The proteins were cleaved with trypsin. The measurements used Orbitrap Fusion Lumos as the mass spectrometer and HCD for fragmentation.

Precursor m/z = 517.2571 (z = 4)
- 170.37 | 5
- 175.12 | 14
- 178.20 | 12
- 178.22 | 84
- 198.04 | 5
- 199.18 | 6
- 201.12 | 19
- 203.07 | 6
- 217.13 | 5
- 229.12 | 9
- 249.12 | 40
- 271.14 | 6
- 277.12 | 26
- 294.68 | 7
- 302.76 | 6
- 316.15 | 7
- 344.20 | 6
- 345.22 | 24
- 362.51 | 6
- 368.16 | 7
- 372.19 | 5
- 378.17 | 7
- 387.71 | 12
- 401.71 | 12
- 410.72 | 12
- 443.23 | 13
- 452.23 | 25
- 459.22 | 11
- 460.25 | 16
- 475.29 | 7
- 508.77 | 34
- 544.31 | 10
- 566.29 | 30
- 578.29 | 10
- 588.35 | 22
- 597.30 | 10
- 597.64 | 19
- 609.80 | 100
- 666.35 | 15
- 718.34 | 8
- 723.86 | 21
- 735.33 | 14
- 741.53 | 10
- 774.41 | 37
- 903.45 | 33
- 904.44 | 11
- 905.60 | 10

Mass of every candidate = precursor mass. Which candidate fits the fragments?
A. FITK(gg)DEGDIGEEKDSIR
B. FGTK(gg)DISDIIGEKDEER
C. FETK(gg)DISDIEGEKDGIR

(C)
Count the b and y ions that match: 2 for A, 1 for B and 19 for C.

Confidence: 99%
Ions assigned: 175.12 y1, 201.12 int. IS, 203.07 int. SD, 229.12 int. DI, 249.12 a2, 277.12 b2, 294.68 y5++, 316.15 int. DIS, 345.22 y3, 368.16 b5++, 378.17 b3, 387.71 y7++, 443.23 y4-NH3, 452.23 y8++, 459.22 b7-H2O++, 460.25 y4, 508.77 y9++, 566.29 y10++, 588.35 y5, 597.30 y15+++, 597.64 y15+++ M+1, 609.80 y11++, 666.35 y12++, 723.86 y13++, 735.33 b5, 774.41 y7, 903.45 y8